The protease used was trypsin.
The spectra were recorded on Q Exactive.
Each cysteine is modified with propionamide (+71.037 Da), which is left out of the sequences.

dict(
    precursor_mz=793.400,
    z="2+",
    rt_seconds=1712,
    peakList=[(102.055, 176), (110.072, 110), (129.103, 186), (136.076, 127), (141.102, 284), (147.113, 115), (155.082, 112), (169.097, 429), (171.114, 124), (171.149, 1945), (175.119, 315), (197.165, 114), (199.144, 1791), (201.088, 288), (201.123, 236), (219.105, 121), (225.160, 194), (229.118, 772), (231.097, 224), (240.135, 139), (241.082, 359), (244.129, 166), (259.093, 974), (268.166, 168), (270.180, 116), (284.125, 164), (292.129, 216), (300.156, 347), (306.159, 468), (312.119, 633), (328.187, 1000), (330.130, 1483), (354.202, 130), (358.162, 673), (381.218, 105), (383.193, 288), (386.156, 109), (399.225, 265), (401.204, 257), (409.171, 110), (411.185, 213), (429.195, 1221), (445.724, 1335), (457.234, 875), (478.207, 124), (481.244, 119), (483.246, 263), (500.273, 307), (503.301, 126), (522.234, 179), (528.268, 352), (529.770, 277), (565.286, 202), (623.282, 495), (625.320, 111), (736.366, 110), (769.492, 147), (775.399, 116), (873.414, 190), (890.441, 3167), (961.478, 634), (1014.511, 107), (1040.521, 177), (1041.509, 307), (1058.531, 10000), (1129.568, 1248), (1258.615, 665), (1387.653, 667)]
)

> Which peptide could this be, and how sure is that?
VVEEAPAPGITSEMR
Probability: 0.99
Not ruled out: n/a

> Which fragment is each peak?
1058.531 y10; 890.441 y8; 171.149 a2; 199.144 b2; 330.130 int EEA; 445.724 y8^2; 1129.568 y11; 328.187 b3; 259.093 int EE; 457.234 b4; 229.118 int VE; 358.162 int VEE; 1387.653 y13; 1258.615 y12; 961.478 y9; 312.119 int EEA-H2O; 623.282 y5; 306.159 y2; 169.097 int AP; 241.082 int EE-H2O; 528.268 b5; 175.119 y1; 500.273 a5; 1041.509 y10-NH3; 201.088 int EA; 141.102 int AP-CO; 529.770 y10^2; 201.123 int VE-CO; 231.097 int EE-CO; 565.286 y11^2; 873.414 y8-NH3; 522.234 y4; 1040.521 y10-H2O; 102.055 E immonium; 268.166 int PGI; 240.135 int APA; 171.114 int GI; 481.244 y9^2; 775.399 b8-H2O; 155.082 int PG; 625.320 b6; 736.366 y6

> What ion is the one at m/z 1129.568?
The signal at m/z 1129.568 is annotated y11: the last 11 residues (APAPGITSEMR), charge 1+.

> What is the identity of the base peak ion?
For m/z 1058.531, the assignment is y10: the last 10 residues (PAPGITSEMR), charge 1+.

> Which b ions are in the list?
b2, b3, b4, b5 and b6.